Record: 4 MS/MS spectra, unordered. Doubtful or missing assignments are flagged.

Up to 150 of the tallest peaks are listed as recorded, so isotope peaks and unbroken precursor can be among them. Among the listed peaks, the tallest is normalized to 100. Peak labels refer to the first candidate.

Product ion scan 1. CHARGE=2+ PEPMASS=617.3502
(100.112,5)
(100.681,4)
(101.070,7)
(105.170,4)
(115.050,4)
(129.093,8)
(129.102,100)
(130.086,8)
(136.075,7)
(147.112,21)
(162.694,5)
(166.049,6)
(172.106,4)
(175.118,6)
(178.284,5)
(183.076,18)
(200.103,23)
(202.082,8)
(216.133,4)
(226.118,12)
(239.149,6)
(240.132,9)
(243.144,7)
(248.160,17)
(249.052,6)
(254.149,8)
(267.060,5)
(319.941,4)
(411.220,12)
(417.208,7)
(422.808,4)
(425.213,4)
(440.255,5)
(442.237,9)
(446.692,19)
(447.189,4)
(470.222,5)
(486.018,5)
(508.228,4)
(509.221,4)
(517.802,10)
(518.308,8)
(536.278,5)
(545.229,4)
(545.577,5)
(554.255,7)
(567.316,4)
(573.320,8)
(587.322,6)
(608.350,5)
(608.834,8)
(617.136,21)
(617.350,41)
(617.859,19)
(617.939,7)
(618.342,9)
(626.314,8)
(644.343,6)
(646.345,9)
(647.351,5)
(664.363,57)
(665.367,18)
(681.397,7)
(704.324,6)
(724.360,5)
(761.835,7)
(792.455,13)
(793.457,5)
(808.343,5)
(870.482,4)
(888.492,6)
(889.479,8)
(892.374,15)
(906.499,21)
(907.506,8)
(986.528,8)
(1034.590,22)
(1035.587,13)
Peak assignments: y1-H2O (129.102), y6 (664.363), p++ (617.350), b2 (200.103), y9 (1034.590), y1 (147.112), y8 (906.499), b2-NH3 (183.076), y6 isotope (665.367), y2 (248.160), y7 (792.455), y9 isotope (1035.587), y3 (411.220), y9++ (517.802), b4 (442.237), y6-H2O (646.345), y1-NH3 (130.086), p-NH3++ (608.834), y8-NH3 (889.479), PGV internal (254.149), y9++ isotope (518.308), b9 (986.528), y8 isotope (907.506), y10-NH3++ (573.320), immonium Y (136.075), KN internal (243.144), immonium Q (101.070), PGVY internal (417.208), y8-H2O (888.492), p-H2O++ (608.350), y6-H2O isotope (647.351), y7 isotope (793.457), b4-NH3 (425.213), y5 (567.316), a2 (172.106)
Call: AQKNKPGVYTK
Probability: 99%
Theoretical neutral mass: 1232.6877 Da
Matched intensity: 64%
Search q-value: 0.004
Termini: one end was not made by the enzyme

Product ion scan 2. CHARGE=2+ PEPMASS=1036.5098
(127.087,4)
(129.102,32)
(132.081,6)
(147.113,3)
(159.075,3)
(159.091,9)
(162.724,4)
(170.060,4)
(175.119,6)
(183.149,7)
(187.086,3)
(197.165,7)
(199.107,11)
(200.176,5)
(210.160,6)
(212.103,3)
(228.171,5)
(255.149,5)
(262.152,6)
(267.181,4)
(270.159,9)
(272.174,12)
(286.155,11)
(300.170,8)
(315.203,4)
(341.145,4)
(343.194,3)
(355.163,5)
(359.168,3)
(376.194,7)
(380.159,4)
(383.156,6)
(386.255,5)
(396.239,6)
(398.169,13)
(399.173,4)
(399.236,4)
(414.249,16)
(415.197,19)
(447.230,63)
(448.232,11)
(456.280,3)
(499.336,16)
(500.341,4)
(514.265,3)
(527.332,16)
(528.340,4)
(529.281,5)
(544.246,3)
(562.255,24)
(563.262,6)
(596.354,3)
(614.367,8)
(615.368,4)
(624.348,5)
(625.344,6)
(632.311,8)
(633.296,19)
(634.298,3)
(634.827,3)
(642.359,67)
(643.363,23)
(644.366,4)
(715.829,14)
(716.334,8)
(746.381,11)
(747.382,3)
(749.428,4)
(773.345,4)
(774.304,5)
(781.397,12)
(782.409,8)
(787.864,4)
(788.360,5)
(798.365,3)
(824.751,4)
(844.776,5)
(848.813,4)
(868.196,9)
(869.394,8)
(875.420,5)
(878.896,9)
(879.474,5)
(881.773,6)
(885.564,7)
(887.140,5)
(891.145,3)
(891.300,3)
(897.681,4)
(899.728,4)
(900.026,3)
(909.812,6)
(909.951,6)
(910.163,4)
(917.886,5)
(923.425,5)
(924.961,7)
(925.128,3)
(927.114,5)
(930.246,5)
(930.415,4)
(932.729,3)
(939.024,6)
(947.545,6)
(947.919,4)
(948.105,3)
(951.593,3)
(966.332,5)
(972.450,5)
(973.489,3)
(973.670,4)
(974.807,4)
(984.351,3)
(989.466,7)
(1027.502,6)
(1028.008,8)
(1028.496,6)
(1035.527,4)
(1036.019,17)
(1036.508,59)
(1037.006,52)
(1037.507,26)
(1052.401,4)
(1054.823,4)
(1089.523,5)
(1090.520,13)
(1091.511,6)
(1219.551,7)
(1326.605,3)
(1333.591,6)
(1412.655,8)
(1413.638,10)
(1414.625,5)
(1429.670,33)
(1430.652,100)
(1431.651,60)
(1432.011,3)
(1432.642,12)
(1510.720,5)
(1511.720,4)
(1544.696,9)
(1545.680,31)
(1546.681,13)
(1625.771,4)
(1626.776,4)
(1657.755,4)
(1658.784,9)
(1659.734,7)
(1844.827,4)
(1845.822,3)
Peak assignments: y13 (1430.652), b5 (642.359), y4 (447.230), y13 isotope (1431.651), p++ (1036.508), p++ isotope (1037.006), y14 (1545.680), p++ 2nd isotope (1037.507), y5 (562.255), b5 isotope (643.363), WLD internal (415.197), y6 (633.296), b3 (414.249), a4 (499.336), b4 (527.332), y13++ (715.829), y14 isotope (1546.681), y10 (1090.520), WL-CO internal (272.174), y13 2nd isotope (1432.642), VW internal (286.155), y7 (746.381), y4 isotope (448.232), y13-NH3 (1413.638), y15 (1658.784), immonium W (159.091), a5 (614.367), p-H2O++ isotope (1028.008), WL internal (300.170), y13-H2O (1412.655), y13++ isotope (716.334), y9 (989.466), y11 (1219.551), y3 (376.194), p-H2O++ (1027.502), b3-H2O (396.239), y1 (175.119), y2 (262.152), y5 isotope (563.262), y12 (1333.591), b5-NH3 (625.344), b2-H2O (210.160), b5-H2O (624.348), y17++ (972.450), b2 (228.171), y8 (875.420), a3 (386.255), a2 (200.176), b14 (1625.771), b4 isotope (528.340), a4 isotope (500.341), PNE internal (341.145), b14 isotope (1626.776), b5 2nd isotope (644.366), y14++ (773.345), a5 isotope (615.368), y16 (1844.827), VWL internal (399.236), y7 isotope (747.382), y16 isotope (1845.822), PN internal (212.103), y3-NH3 (359.168), VWLD internal (514.265), y5-H2O (544.246), y6 isotope (634.298)
Call: KVWLDPNETNEIAN(deam)ANSR
Probability: 99%
Theoretical neutral mass: 2070.9970 Da
Matched intensity: 65%
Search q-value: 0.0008

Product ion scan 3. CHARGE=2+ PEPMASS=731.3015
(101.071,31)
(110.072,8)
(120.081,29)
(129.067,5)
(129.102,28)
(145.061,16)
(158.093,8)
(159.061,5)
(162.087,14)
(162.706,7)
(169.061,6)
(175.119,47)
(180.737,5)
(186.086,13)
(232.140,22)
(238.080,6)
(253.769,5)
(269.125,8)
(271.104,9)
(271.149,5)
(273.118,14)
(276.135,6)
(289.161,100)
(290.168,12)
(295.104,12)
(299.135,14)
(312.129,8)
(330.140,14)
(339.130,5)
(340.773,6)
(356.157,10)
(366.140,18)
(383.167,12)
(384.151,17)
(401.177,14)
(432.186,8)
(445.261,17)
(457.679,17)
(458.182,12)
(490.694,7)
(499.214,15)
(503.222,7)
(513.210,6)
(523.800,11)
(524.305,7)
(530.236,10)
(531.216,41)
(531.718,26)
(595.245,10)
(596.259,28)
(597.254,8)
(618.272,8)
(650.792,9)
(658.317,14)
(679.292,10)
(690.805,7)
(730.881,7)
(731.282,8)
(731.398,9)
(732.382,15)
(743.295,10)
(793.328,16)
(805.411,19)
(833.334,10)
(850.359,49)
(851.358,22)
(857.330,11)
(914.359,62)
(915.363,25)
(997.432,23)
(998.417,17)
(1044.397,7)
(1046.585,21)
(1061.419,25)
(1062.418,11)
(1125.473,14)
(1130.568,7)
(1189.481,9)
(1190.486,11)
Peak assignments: y3 (289.161), y8 (914.359), y8-CH4SO (850.359), y1 (175.119), y9++ (531.216), immonium Q (101.071), immonium F (120.081), y5 (596.259), y9++ isotope (531.718), y8 isotope (915.363), y9 (1061.419), y9-CH4SO (997.432), y8-CH4SO isotope (851.358), y2 (232.140), y4 (445.261), b5-NH3 (384.151), y8++ (457.679), b2 (145.061), y9-CH4SO++ (499.214), b3 (273.118), b4 (330.140), b5 (401.177), GQ internal (186.086), y8++ isotope (458.182), b5-H2O (383.167), y3 isotope (290.168), y9 isotope (1062.418), y7 (857.330), y11 isotope (1190.486), y6-CH4SO (679.292), b6-H2O (530.236), y11++ (595.245), y6 (743.295), y11 (1189.481), b4-H2O (312.129), y1-NH3 (158.093), y9-NH3 (1044.397), GAF internal (276.135), y3-H2O (271.149), GA internal (129.067)
Call: SGQGAFGNM(ox)C(triox)RGGR
Probability: 90%
Theoretical neutral mass: 1460.5885 Da
Matched intensity: 67%
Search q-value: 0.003

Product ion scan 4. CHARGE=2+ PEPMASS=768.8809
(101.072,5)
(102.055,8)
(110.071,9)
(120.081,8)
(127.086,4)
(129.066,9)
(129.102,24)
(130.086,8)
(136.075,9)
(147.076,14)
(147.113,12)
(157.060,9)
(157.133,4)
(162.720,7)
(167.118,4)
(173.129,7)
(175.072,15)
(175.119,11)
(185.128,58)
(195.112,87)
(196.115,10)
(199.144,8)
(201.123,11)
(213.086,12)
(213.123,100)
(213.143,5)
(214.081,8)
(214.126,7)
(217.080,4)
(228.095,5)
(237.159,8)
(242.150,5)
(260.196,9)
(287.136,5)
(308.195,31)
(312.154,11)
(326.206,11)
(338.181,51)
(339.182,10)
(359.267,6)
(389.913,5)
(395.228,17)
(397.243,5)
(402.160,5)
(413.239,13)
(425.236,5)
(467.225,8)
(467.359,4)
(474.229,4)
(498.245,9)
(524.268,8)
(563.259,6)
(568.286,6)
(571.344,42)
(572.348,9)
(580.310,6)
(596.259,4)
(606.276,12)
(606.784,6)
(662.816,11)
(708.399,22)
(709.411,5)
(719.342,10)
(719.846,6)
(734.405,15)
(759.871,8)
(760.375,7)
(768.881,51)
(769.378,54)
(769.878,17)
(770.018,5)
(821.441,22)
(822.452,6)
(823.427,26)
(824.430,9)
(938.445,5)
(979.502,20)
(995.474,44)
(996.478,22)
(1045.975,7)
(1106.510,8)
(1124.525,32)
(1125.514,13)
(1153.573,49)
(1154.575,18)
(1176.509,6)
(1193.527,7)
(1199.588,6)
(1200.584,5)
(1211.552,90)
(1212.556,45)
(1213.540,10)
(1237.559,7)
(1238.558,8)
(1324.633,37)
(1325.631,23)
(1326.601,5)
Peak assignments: b2 (213.123), y10 (1211.552), b2-H2O (195.112), a2 (185.128), p++ isotope (769.378), y2 (338.181), p++ (768.881), y10 isotope (1212.556), y8 (995.474), y11 (1324.633), y9 (1124.525), b3-H2O (308.195), y6 (823.427), y11 isotope (1325.631), y5 (708.399), y8 isotope (996.478), b4-H2O (395.228), p++ 2nd isotope (769.878), b4 (413.239), y10++ (606.276), SI internal (201.123), y11++ (662.816), b3 (326.206), y1 (175.119), y2 isotope (339.182), b2-H2O isotope (196.115), immonium Y (136.075), y8++ (498.245), y6 isotope (824.430), p-H2O++ (759.871), b5-H2O (524.268), y3 (467.225), y9-H2O (1106.510), immonium E (102.055), p-H2O++ isotope (760.375), SI-CO internal (173.129), b2 isotope (214.126), y10-H2O (1193.527), y4 (580.310), b11 (1199.588), b11 isotope (1200.584), y7 (938.445), SE internal (217.080)
Call: (+26)-VSISEGDDKIEYR
Probability: 65%

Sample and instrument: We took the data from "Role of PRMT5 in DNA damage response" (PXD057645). Origin (species): Homo sapiens. The study examines PRMT5, a symmetric arginine dimethyltransferase, and its interacting nuclear and mitochondrial proteins in human cells, and evaluates arginine methylation of these partners. Cleavage enzyme: trypsin. Note that the data were acquired on Orbitrap Exploris 240 with HCD fragmentation.